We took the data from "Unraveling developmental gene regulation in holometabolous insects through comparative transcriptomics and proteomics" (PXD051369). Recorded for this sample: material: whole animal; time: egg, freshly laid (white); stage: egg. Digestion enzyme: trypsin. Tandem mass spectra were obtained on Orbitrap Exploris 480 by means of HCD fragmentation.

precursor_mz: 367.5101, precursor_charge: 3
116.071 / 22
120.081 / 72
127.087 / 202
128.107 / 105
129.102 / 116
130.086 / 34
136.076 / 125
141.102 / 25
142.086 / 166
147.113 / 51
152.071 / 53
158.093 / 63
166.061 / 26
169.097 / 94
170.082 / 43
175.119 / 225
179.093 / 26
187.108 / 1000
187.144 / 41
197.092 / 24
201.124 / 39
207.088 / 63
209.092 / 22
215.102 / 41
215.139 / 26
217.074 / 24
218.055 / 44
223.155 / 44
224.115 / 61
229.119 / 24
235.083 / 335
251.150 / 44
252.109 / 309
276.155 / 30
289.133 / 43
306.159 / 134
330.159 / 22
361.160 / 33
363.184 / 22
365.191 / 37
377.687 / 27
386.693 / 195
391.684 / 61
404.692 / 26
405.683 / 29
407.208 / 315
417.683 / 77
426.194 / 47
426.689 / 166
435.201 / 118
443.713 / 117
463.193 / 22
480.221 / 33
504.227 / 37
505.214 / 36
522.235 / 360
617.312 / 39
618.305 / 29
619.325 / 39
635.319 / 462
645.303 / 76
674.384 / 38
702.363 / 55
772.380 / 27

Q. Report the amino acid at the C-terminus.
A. Arginine, i.e. R.

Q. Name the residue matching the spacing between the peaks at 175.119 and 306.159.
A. That is a gap of 131.040, so it matches methionine (M) (residue mass 131.040).

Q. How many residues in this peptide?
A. The peptide has 9 residues.

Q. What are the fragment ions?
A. a(2) (187.11) | y(5) (635.32) | y(4) (522.24) | y(3) (407.21) | int. NH (252.11) | y(1) (175.12) | y(6) 2+ (386.69) | y(2) (306.16) | y(7)-NH3 2+ (435.20) | y(7) 2+ (443.71) | y(1)-NH3 (158.09) | int. NH-CO (224.12) | int. HL-CO (223.16) | int. HL (251.15) | y(2)-NH3 (289.13) | b(2) (215.10) | int. LD-CO (201.12) | y(5)-H2O (617.31) | y(4)-H2O (504.23) | int. NHL (365.19) | y(4)-NH3 (505.21) | int. NHLD (480.22) | y(6) (772.38) | y(6)-H2O 2+ (377.69) | int. LD (229.12) | b(2)-H2O (197.09)

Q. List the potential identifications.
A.
* DVNHLDTMR (prob. 99%)

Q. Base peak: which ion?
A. At m/z 187.108 the ion is a(2), which denotes the first 2 residues (DV), charge 1+, minus CO.